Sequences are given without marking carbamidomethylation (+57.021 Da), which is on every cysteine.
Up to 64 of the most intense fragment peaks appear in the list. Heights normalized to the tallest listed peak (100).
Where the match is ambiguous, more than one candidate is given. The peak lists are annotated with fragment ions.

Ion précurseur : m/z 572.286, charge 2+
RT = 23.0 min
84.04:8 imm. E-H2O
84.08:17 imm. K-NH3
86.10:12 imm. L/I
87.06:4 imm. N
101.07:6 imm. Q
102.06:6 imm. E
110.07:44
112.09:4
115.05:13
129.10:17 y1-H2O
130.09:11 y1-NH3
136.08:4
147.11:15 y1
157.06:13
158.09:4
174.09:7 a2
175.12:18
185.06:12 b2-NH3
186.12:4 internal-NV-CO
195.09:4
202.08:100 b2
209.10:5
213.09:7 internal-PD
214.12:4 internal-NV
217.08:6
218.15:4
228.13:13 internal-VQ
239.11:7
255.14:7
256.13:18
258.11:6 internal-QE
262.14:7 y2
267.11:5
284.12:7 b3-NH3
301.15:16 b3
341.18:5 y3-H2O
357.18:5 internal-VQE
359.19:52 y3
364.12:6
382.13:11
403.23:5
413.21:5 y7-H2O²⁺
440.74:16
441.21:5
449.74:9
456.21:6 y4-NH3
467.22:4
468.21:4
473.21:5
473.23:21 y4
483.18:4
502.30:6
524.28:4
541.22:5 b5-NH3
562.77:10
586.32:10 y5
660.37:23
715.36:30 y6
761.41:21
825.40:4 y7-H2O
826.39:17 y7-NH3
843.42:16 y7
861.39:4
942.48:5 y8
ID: SNVQEINPDK
Reliability: 99%
Formula: C47H78N14O19; Monoisotopic mass: 1142.5568 Da; Backbone bonds with an ion: 8 of 9; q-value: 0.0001; Measured neutral mass: 1142.557 Da

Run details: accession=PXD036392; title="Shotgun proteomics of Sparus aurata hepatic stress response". Sample origin: Sparus aurata. The enzyme used for digestion was trypsin. MS used: Q Exactive.